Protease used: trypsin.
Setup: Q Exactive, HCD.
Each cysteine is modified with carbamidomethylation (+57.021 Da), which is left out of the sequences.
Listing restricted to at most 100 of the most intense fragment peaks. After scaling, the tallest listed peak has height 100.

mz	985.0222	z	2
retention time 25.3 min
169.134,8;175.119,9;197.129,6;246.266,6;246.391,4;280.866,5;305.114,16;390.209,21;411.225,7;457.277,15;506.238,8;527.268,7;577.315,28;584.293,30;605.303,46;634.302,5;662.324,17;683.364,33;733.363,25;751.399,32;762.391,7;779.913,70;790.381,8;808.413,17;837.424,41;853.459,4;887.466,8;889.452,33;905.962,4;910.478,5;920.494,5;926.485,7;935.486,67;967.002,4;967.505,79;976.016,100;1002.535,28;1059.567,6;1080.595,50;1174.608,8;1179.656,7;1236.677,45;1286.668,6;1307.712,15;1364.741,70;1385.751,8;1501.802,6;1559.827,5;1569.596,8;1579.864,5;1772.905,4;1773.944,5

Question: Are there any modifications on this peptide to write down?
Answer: No modification to report.

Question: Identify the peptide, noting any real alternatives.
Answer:
  VPVDGHGAGVIGGGIVGHGSAR (very strong)

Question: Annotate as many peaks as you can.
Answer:
- prec-H2O²⁺, 976.016
- y11, 967.505
- y18²⁺, 779.913
- y16, 1364.741
- y21²⁺, 935.486
- y12, 1080.595
- b6, 605.303
- y14, 1236.677
- y19²⁺, 837.424
- b10, 889.452
- y7, 683.364
- y17²⁺, 751.399
- y6, 584.293
- b11, 1002.535
- b8, 733.363
- y4, 390.209
- b7, 662.324
- y15, 1307.712
- y1, 175.119
- a2, 169.134
- b9, 790.381
- b16, 1385.751
- PVDGH internal, 506.238
- b4, 411.225
- y13, 1179.656
- a9, 762.391
- y5, 527.268
- y21-H2O²⁺, 926.485
- b12, 1059.567
- b15, 1286.668
- y17, 1501.802
- b2, 197.129
- y10, 910.478
- y9, 853.459
- y20, 1772.905

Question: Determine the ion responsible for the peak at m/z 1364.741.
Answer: m/z 1364.741 is due to y16, that is, the last 16 residues (GAGVIGGGIVGHGSAR), charge 1+.